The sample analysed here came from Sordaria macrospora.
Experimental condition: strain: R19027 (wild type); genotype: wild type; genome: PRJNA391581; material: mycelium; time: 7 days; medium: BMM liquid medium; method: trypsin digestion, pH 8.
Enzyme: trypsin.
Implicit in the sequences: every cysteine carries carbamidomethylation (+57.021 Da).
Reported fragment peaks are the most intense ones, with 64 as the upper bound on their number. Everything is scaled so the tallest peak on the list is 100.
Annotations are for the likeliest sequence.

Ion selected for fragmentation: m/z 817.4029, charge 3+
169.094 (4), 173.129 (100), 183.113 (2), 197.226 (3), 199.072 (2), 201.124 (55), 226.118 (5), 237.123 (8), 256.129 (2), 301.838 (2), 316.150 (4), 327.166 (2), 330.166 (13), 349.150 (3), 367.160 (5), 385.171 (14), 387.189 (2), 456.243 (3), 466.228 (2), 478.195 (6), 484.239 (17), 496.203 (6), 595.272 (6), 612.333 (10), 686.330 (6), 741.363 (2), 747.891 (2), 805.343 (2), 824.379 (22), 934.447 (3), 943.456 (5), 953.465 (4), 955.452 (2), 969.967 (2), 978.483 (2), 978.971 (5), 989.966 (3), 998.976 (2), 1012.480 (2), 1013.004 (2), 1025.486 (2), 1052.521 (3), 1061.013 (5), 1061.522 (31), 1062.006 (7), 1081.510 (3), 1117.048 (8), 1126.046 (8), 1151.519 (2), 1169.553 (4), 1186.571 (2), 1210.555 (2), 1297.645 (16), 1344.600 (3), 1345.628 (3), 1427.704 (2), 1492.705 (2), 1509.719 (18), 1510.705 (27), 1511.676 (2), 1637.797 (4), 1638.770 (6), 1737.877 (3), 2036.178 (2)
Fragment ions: y(2) +AF (237.123), y(8) (824.379), y(10) +EK (1081.510), y(11) +E (1210.555), y(14) +PTT (1509.719), y(15) +K (1637.797), y(19) 2+ (1012.480), y(20) 2+ +P (1061.013), b(2) +TV (201.124), b(3) +E (330.166), y(9)-H2O (934.447), y(14)-NH3 (1492.705), y(20)-NH3 2+ (1052.521), y(21)-NH3 2+ (1117.048), b(2)-H2O (183.113), b(14)-NH3 2+ (741.363), a(2) (173.129), internal PQ (226.118), internal PAS (256.129), internal SEV (316.150), internal PQT (327.166), internal EPAS (385.171), internal EEK (387.189), internal EEKP (484.239), internal PASEVK (612.333), internal PTTEEK (686.330)
Possible identities:
1. TVEPASEVKPTTEEKPQTSSSAF | good
Molecular formula: C105H168N26O41 | Error: +0.3 ppm | Bond coverage: 9 of 22 | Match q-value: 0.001 | From protein: RanBD1 domain-containing protein (SMACR_01674, A0A8S9A463) | Organism: Sordaria macrospora | Measured neutral mass: 2449.187 Da | Order taken from the database: T1-V2, A5-V8, P10-T12, E14-K15, P16-S21, A22-F23